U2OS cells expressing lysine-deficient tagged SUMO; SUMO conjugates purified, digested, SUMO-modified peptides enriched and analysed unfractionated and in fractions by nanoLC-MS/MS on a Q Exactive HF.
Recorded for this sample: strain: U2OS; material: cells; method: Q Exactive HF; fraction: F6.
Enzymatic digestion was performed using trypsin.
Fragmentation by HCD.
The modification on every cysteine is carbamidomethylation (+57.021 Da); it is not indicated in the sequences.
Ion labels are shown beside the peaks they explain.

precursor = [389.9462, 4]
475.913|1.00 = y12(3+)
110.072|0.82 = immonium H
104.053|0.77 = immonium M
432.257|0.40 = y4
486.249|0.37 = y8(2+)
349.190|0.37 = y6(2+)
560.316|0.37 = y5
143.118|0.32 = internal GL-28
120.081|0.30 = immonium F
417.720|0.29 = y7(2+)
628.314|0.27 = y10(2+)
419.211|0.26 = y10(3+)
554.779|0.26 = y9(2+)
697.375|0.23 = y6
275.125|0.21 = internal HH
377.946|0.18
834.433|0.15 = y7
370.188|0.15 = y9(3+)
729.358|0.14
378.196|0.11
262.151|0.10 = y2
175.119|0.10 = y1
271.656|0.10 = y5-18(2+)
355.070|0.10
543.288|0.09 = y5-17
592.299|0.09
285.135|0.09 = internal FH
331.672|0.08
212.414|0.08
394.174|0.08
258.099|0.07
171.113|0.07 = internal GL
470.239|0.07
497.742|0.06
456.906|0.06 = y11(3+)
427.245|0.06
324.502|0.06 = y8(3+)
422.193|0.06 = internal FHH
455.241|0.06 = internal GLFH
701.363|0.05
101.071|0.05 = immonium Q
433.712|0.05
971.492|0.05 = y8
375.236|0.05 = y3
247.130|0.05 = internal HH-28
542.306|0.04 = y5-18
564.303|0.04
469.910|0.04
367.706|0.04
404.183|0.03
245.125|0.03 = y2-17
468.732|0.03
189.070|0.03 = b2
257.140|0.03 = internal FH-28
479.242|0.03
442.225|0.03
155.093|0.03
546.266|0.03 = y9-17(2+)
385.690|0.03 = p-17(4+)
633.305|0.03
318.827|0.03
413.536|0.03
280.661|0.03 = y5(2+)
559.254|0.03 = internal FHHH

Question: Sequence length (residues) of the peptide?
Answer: It contains 13 residues.

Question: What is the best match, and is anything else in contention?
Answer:
- MGLFHHHHQGLSR (almost certain)

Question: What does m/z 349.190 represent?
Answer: Peak at m/z 349.190, assigned y6(2+): the last 6 residues (HQGLSR), charge 2+.